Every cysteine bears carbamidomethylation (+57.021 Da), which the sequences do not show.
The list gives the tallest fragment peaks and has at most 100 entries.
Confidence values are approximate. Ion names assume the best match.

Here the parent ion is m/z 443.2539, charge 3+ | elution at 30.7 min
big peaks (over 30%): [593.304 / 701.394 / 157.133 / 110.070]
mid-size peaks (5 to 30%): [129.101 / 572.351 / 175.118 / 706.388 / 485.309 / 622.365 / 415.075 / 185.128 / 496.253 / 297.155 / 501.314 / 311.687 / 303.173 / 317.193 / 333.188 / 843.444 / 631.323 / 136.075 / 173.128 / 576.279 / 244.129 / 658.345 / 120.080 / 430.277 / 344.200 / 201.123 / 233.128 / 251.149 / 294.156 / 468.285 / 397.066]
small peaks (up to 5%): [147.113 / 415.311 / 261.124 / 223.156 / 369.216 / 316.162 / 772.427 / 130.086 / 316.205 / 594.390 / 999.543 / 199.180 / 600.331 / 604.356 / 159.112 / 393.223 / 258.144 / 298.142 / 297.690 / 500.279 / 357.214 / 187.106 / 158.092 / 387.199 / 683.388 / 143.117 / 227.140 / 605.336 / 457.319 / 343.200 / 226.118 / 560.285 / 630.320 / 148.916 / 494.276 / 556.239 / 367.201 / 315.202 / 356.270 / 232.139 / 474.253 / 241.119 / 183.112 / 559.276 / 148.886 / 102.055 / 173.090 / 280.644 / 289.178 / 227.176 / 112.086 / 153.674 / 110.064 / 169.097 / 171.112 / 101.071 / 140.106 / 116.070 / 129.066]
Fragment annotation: 175.118 [y1+ +R] | 232.139 [y2+ +G] | 333.188 [y3+ +T] | 496.253 [y4+ +Y] | 593.304 [y5+ +P] | 297.155 [y5++] | 706.388 [y6+ +L] | 843.444 [y7+ +H] | 999.543 [y9+ +GV] | 500.279 [y9++] | 600.331 [y11++ +TV] | 485.309 [b5+] | 622.365 [b6+ +H] | 311.687 [b6++] | 158.092 [y1-NH3+] | 316.162 [y3-NH3+] | 576.279 [y5-NH3+] | 369.216 [b4-NH3+] | 468.285 [b5-NH3+] | 604.356 [b6-H2O+] | 605.336 [b6-NH3+] | 303.173 [b6-NH3++] | 173.128 [TV-CO internal] | 183.112 [TV-H2O internal] | 201.123 [TV internal] | 223.156 [HL-CO internal] | 233.128 [PY-CO internal] | 251.149 [HL internal] | 258.144 [TVG internal] | 261.124 [PY internal] | 294.156 [GVH internal] | 357.214 [TVGV internal] | 393.223 [VGVH internal] | 110.070 [Imm-H] | 112.086 [Imm-R-NH3] | 136.075 [Imm-Y]
First choice: KTVGVHLPYTGR (prob. 99%)
Modifications: none
Molecular formula: C60H98N18O16
Calculated monoisotopic mass: 1326.7408 Da
Mass error: -0.7 ppm
Intensity explained: 52%
Cleavages seen: 9 of 11
Protein match: Uncharacterized protein (TGME49_265370, A0A125YGW2)
Protein positions: 29-40
Organism: Toxoplasma gondii
Precursor neutral mass: 1326.740 Da

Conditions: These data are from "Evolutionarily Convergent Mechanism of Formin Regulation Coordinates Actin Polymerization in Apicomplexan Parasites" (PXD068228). Sample organism: Toxoplasma gondii ME49. The sample: strain: ME49; extract: in-gel tryptic digest. Protease for the digest: trypsin. Instrument | Orbitrap Eclipse.